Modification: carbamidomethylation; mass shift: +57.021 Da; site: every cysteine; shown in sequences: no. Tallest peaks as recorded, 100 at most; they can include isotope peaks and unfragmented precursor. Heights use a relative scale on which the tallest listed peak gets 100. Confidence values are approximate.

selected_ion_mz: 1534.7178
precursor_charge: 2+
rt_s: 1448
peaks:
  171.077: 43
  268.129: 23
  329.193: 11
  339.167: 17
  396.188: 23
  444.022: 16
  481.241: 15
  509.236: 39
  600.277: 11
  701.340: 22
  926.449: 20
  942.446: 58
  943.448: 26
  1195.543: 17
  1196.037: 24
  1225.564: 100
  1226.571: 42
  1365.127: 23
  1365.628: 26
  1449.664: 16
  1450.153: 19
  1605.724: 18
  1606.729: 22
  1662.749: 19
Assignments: y3 at 329.193 | y7 at 701.340 | y10 at 942.446 | y13 at 1225.564 | y17 at 1605.724 | y18 at 1662.749 | y25^2 at 1195.543 | y31^2 at 1449.664 | internal P(ox)G at 171.077 | internal P(ox)GP at 268.129 | internal PPGS at 339.167 | internal P(ox)GPQ at 396.188 | internal P(ox)GPPGS at 509.236 | internal P(ox)GPQGF at 600.277 | y10+i at 943.448 | y25^2+i at 1196.037 | y13+i at 1226.571 | y31^2+i at 1450.153 | y17+i at 1606.729
Proposed sequence: GIP(ox)GPPGSP(ox)GPQGFQGPPGEPGEPGSSGPMGPR (15%); or GIPGPP(ox)GSP(ox)GPQGFQGPPGEPGEPGSSGPMGPR (15%)
Too few site-determining ions to place the modification firmly.
Precursor neutral mass: 3067.421 Da

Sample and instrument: The digesting enzyme was trypsin. Instrument of acquisition: Q Exactive.